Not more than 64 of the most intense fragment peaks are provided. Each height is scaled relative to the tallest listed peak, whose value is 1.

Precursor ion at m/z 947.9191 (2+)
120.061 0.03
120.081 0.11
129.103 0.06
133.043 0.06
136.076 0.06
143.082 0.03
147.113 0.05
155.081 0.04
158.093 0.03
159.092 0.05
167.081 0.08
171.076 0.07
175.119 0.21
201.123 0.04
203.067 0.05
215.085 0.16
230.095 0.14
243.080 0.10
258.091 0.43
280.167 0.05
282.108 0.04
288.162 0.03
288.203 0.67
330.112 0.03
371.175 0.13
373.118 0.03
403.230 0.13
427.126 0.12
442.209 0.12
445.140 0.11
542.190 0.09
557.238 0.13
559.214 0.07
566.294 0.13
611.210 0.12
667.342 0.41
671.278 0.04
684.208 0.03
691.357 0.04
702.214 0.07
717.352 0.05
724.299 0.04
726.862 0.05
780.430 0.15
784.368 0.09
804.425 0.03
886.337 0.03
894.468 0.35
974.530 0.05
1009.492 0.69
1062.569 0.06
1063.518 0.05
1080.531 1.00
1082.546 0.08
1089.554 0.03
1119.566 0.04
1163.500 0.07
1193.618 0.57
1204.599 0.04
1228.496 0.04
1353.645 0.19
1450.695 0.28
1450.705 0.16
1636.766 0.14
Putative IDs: {"C[Pyro-carbamidomethyl]VSDPC[Carbamidomethyl]LADNITYDIR": 0.75}
Measured neutral mass: 1893.824 Da
Fragment ions:
120.061 0.03 = ?
120.081 0.11 = ?
129.103 0.06 = ?
133.043 0.06 = immonium C(cam)
136.076 0.06 = immonium Y
143.082 0.03 = ?
147.113 0.05 = ?
155.081 0.04 = ?
158.093 0.03 = y1-NH3
159.092 0.05 = ?
167.081 0.08 = ?
171.076 0.07 = ?
175.119 0.21 = y1
201.123 0.04 = ?
203.067 0.05 = int. SD
215.085 0.16 = a2
230.095 0.14 = int. PC[Carbamidomethyl]-CO
243.080 0.10 = b2
258.091 0.43 = int. PC[Carbamidomethyl]
280.167 0.05 = ?
282.108 0.04 = ?
288.162 0.03 = ?
288.203 0.67 = y2
330.112 0.03 = b3
371.175 0.13 = int. PC[Carbamidomethyl]L
373.118 0.03 = int. DPC[Carbamidomethyl]
403.230 0.13 = y3
427.126 0.12 = b4-H2O
442.209 0.12 = int. PC[Carbamidomethyl]LA
445.140 0.11 = b4
542.190 0.09 = b5
557.238 0.13 = int. PC[Carbamidomethyl]LAD
559.214 0.07 = ?
566.294 0.13 = y4
611.210 0.12 = ?
667.342 0.41 = y5
671.278 0.04 = int. PC[Carbamidomethyl]LADN
684.208 0.03 = b6-H2O
691.357 0.04 = ?
702.214 0.07 = ?
717.352 0.05 = ?
724.299 0.04 = ?
726.862 0.05 = ?
780.430 0.15 = y6
784.368 0.09 = ?
804.425 0.03 = ?
886.337 0.03 = b8
894.468 0.35 = y7
974.530 0.05 = ?
1009.492 0.69 = y8
1062.569 0.06 = ?
1063.518 0.05 = ?
1080.531 1.00 = y9
1082.546 0.08 = ?
1089.554 0.03 = ?
1119.566 0.04 = ?
1163.500 0.07 = ?
1193.618 0.57 = y10
1204.599 0.04 = ?
1228.496 0.04 = b11
1353.645 0.19 = y11
1450.695 0.28 = y12
1450.705 0.16 = ?
1636.766 0.14 = ?

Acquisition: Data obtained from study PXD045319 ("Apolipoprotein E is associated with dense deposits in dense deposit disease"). Species sampled: Homo sapiens. Sample conditions: material: laser-microdissected glomeruli (FFPE kidney biopsy). Proteins were subjected to digestion with trypsin.